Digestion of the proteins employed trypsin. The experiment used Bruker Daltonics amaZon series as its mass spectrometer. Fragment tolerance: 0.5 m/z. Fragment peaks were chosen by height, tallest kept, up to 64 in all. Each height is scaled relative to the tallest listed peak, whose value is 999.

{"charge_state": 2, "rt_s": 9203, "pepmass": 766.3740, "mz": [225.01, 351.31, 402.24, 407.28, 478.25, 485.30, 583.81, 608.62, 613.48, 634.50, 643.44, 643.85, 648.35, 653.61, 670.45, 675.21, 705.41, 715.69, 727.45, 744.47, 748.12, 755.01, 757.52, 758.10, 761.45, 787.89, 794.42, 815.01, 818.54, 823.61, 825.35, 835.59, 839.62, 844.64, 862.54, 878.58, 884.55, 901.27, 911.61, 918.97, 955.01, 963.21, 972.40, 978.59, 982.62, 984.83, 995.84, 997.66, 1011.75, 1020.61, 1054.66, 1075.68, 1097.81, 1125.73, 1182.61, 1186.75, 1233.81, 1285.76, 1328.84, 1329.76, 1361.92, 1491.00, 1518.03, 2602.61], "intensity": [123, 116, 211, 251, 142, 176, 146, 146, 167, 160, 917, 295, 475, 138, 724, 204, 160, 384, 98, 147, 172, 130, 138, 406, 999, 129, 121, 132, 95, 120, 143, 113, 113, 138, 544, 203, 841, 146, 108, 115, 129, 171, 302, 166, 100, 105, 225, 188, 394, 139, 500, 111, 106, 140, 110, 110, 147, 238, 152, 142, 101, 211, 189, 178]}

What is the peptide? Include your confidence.
VFC[+57.0215]AGIDVGDFFGK 0.99

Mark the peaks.
351.31,y(3)
407.28,b(3)
478.25,b(4)
613.48,y(5)
634.50,y(12)-H2O^2+
643.44,y(12)^2+
648.35,b(6)
670.45,y(6)
757.52,parent-H2O^2+
844.64,b(8)-H2O
862.54,b(8)
884.55,y(8)
997.66,y(9)
1054.66,y(10)
1125.73,y(11)
1285.76,y(12)
1328.84,b(12)
1329.76,b(12) 13C

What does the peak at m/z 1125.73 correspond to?
m/z 1125.73 is labelled y(11), which refers to the last 11 residues (AGIDVGDFFGK), charge 1+.